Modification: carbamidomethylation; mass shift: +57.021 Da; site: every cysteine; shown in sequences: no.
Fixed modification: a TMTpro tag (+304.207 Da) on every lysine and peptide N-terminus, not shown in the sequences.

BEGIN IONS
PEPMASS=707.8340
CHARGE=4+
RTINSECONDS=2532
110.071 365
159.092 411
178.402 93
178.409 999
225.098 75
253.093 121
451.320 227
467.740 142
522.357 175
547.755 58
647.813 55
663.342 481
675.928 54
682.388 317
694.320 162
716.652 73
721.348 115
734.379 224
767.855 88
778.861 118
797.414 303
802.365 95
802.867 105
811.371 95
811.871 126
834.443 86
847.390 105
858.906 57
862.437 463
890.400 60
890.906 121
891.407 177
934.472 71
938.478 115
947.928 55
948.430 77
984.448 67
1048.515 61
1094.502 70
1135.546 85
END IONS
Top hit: GWDAQWSHDFSLCHDCAK
Reliability: high
Modified residues: only the fixed ones; Elemental formula: C112[13C]14H180N30[15N]4O36S2; Calculated mass: 2827.3092 Da; Precursor mass error: -0.8 ppm; Matched intensity: 78%; Bond coverage: 15 of 17; Protein: Histone-lysine N-methyltransferase 2A (KMT2A, Q03164); Position in protein: 1544-1561; Residues whose order the peaks leave open: G1-D3
What each peak is: 110.07 (immonium H) | 159.09 (immonium W) | 225.10 (SH internal) | 253.09 (HD internal) | 451.32 (y1+) | 467.74 (y5++) | 522.36 (y2+) | 547.76 (y6++) | 647.81 (y8++) | 663.34 (b3+) | 682.39 (y3+) | 694.32 (b9++) | 721.35 (y9++) | 734.38 (b4+) | 767.86 (b10++) | 778.86 (y10++) | 797.41 (y4+) | 802.37 (b11-H2O++) | 802.87 (b11-H2O++ 13C) | 811.37 (b11++) | 811.87 (b11++ 13C) | 834.44 (a5+) | 847.39 (y11++) | 858.91 (b12-H2O++) | 862.44 (b5+) | 890.91 (y12++) | 891.41 (y12++ 13C) | 934.47 (y5+) | 947.93 (b13++) | 948.43 (b13++ 13C) | 1048.52 (b6+) | 1094.50 (y6+) | 1135.55 (b7+)

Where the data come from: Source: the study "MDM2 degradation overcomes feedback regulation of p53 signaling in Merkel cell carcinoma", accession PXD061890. Species sampled: Homo sapiens. Enzyme used for proteolysis: trypsin. Spectra were acquired by HCD fragmentation; the instrument was Orbitrap Fusion Lumos.